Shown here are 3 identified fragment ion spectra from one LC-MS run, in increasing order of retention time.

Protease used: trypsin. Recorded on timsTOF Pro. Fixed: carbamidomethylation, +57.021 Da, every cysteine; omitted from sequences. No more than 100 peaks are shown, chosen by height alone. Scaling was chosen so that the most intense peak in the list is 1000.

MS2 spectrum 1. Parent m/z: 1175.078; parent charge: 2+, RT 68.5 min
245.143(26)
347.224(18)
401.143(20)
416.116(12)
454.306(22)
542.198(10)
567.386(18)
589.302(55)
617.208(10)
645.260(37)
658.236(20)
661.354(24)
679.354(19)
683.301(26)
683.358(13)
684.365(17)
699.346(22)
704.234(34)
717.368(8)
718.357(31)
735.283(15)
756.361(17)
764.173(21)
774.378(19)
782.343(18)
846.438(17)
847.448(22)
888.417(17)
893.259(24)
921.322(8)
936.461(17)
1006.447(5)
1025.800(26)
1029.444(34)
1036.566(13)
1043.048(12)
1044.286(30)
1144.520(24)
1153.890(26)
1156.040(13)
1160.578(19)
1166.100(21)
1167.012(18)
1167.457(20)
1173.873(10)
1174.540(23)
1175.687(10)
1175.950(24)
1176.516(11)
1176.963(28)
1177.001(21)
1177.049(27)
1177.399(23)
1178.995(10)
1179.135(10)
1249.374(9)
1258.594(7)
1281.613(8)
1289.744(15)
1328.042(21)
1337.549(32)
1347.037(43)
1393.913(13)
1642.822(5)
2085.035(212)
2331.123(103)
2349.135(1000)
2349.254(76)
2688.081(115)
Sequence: YTPVQQGNMGLNVTYGGDPIPK (90%)
Assignments:
| m/z | ion |
|---|---|
| 454.306 | y4 |
| 683.358 | y7 |
| 846.438 | y8 |
| 1160.578 | y11 |
| 2085.035 | y20 |
| 589.302 | b5 |
| 717.368 | b6 |
| 774.378 | b7 |
| 888.417 | b8 |
| 936.461 | y18-NH3(2+) |
| 699.346 | b6-H2O |
| 756.361 | b7-H2O |

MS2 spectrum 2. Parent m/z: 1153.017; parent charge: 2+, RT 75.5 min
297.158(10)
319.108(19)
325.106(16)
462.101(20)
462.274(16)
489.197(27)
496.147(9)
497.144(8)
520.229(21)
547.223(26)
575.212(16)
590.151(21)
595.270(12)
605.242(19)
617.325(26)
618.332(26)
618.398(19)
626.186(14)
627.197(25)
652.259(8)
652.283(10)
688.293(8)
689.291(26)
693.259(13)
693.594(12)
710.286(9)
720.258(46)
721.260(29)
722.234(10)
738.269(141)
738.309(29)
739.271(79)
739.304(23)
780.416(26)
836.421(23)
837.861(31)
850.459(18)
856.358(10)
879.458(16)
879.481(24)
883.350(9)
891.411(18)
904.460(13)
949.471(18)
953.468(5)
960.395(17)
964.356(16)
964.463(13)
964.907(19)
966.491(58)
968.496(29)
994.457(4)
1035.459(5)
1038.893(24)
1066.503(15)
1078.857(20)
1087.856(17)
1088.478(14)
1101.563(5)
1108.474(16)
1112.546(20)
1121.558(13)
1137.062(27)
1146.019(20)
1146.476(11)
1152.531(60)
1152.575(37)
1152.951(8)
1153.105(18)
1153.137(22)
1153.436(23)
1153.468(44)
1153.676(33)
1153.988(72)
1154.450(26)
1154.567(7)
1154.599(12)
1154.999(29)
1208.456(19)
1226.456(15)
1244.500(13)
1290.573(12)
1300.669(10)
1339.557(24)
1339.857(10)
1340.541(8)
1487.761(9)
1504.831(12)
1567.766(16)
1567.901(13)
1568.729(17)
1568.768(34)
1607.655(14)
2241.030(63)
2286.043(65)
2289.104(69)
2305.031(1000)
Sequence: YCGDELPEDFISTGNVM(ox)TLK (90%)
Assignments:
| m/z | ion |
|---|---|
| 879.458 | y8 |
| 966.491 | y9 |
| 1567.766 | y14 |
| 496.147 | b4 |
| 738.269 | b6 |
| 964.356 | b8 |
| 1226.456 | b10 |
| 1339.557 | b11 |
| 949.471 | y9-NH3 |
| 720.258 | b6-H2O |
| 1208.456 | b10-H2O |
| 2305.031 | precursor |
| 721.260 | b6-H2O M+1 |
| 739.271 | b6 M+1 |

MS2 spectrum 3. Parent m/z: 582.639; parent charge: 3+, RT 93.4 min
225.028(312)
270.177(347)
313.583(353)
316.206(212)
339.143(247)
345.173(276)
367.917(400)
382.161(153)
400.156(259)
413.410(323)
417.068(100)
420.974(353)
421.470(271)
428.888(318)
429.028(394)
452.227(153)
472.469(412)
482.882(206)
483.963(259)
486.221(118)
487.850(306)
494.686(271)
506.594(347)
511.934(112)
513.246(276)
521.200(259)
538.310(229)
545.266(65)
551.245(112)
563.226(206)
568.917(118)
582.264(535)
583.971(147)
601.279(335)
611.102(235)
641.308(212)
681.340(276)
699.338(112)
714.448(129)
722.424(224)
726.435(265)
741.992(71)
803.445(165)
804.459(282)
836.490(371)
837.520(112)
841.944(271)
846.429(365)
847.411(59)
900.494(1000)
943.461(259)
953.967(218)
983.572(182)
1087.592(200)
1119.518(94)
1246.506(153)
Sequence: DFHISVFPLM(ox)PWLK (90%)
Assignments:
| m/z | ion |
|---|---|
| 803.445 | y6 |
| 900.494 | y7 |
| 400.156 | b3 |
| 513.246 | b4 |
| 699.338 | b6 |
| 846.429 | b7 |
| 943.461 | b8 |
| 983.572 | y8-CH4SO |
| 681.340 | b6-H2O |
| 641.308 | int PLM(ox)PW |